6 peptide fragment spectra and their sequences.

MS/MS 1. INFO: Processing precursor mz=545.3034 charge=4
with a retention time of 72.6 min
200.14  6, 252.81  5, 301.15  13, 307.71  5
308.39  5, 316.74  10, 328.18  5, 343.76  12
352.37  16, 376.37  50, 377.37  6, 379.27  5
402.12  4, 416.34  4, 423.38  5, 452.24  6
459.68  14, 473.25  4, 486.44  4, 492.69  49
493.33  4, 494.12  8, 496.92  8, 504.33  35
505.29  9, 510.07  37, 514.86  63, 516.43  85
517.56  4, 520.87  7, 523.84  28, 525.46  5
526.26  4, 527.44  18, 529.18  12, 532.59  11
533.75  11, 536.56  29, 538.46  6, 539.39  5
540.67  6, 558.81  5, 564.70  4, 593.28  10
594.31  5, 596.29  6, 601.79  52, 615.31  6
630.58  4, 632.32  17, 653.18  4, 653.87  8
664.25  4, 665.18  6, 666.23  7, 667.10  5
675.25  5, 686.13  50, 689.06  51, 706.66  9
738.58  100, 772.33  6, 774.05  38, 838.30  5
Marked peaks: y1 (376.37), y2 (504.33), y3 (632.32), y3^2 (316.74), y4^2 (352.37), b7^2 (532.59), b10^2 (689.06), b11^2 (738.58), b12^2 (774.05), y1 iso1 (377.37), y2 iso1 (505.29)
Proposed peptide: (tmt)-NHVPEQELEAVAQQK(tmt)
Estimated probability: 98%

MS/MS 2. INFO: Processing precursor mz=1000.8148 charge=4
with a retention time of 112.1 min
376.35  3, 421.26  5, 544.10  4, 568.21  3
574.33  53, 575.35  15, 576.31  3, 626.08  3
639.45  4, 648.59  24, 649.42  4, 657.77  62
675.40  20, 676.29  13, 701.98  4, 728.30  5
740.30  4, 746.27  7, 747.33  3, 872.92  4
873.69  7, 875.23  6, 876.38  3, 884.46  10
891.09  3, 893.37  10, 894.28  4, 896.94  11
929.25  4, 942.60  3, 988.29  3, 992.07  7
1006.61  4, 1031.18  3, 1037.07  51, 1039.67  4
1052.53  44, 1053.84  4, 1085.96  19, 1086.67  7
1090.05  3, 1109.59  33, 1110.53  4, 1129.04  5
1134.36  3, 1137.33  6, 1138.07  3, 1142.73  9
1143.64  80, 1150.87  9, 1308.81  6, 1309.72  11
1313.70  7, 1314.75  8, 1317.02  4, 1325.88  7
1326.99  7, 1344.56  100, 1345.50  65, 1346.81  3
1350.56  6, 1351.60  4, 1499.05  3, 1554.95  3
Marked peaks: y1 (376.35), y3 (574.33), y4 (675.40), y6 (893.37), y7 (1006.61), y10 (1313.70), y10^2 (657.77), y21^2 (1325.88), y21^3 (884.46), b5 (728.30), b9 (1086.67), b11 (1350.56), b16^2 (1052.53), b21^2 (1308.81), b22^2 (1344.56), y10-H2O^2 (648.59), y27-H2O^3 or y27-NH3^3 (1085.96), y3 iso1 (575.35), y6 iso1 (894.28), b11 iso1 (1351.60)
Proposed peptide: (tmt)-LAGAWASEAYTPQGLK(tmt)PVSTEAPPIIFATPTK(tmt)
Estimated probability: 90%

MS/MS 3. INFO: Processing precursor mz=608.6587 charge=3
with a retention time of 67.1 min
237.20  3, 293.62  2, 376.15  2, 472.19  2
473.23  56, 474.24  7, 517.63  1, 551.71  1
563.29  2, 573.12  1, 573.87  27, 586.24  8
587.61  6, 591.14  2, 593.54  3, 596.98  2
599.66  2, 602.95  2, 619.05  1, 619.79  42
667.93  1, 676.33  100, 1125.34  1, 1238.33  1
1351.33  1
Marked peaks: y1 (376.15), y2 (473.23), y2^2 (237.20), y3 (586.24), b7 (1125.34), b7^2 (563.29), b8 (1238.33), b8^2 (619.79), b9^2 (676.33), y2 iso1 (474.24)
Proposed peptide: (tmt)-ETFEDC(cam)NLLPK(tmt)
Estimated probability: 90%

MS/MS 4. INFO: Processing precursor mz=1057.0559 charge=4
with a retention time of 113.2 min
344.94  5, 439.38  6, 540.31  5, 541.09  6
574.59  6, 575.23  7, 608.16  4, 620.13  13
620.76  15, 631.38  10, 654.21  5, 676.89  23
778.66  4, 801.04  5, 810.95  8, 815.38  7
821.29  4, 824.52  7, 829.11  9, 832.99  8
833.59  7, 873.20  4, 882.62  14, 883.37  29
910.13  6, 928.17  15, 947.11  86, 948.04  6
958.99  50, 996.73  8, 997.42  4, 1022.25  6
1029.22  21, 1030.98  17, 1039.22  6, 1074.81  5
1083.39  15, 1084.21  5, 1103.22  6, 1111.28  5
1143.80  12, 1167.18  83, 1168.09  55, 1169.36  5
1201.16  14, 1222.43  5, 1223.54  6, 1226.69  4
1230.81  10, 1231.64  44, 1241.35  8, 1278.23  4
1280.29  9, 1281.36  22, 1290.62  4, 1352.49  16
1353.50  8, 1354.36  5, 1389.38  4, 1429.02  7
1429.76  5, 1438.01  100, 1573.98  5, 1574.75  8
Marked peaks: y16^2 (1083.39), y18^2 (1167.18), y19^2 (1231.64), y23^3 (958.99), y25^2 (1573.98), b9^2 (540.31), b10^2 (620.76), b11 (1352.49), b11^2 (676.89), b14^2 (833.59), b15^2 (883.37), b16^2 (947.11), b18^2 (1030.98), b11 iso1 (1353.50)
Proposed peptide: (tmt)-GHALGETLAC(cam)LPSEVQPAPSLLSQEEWESLFSRK(tmt)
Estimated probability: 90%

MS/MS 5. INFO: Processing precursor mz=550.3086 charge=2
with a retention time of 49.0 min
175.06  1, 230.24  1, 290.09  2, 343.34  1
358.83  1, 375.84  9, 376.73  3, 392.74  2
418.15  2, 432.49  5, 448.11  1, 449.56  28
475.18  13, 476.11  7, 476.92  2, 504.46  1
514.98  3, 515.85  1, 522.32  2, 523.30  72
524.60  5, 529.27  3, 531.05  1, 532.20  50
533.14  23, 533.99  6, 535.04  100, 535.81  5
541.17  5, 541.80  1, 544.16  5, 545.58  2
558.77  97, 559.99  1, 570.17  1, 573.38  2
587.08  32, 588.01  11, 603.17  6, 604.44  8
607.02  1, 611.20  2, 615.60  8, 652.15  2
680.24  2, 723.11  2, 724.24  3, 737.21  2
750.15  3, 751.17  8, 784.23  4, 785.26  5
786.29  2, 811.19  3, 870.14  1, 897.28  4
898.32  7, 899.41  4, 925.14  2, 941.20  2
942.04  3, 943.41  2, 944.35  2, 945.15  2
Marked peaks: b4 (724.24)
Proposed peptide: (tmt)-FAYLSGGR
Estimated probability: 90%

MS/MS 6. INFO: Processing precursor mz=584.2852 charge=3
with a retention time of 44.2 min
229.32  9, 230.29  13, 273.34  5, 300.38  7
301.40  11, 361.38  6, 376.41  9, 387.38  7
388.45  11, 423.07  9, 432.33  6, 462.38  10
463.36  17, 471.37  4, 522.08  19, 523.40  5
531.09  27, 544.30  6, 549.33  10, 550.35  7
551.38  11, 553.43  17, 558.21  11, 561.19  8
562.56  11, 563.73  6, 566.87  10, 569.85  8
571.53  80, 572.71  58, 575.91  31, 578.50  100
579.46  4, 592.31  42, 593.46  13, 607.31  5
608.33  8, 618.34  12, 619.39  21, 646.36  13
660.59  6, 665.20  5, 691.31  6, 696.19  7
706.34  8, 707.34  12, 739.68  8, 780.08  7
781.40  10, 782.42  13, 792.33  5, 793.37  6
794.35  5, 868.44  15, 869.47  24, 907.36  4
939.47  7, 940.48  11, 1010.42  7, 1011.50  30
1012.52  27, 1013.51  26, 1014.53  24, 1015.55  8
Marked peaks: y3 (361.38), y4 (432.33), y5 (592.31), y6 (691.31), y7 (792.33), y8 (907.36), y10^2 (553.43), b3 (646.36), b7^2 (531.09), b9^2 (660.59), b11^2 (739.68), y10-H2O^2 (544.30), y11-H2O^2 (608.33), b6-H2O^2 (471.37), b8-H2O^2 (571.53), a3 (618.34), p-H2O^3 (578.50), y5 iso1 (593.46)
Proposed peptide: (tmt)-QC(cam)QPTDTVC(cam)ASVR
Estimated probability: 99%

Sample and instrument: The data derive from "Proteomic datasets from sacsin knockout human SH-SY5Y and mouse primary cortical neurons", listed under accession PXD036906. Species of origin: Mus musculus. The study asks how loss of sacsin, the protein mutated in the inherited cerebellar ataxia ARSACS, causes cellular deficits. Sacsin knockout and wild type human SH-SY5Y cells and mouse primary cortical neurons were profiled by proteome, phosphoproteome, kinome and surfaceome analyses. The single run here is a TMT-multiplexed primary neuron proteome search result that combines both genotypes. Lysates acetone precipitated, reduced, alkylated, trypsin digested, TMT labelled and mixed, high pH reversed-phase fractionated into 24 concatenated fractions; nanoLC C18 on Orbitrap Fusion Lumos in SPS-MS3 mode. Proteolysis was carried out with trypsin. MS/MS fragmentation: CID. Fragment masses are of low resolution, good to about 0.5 m/z.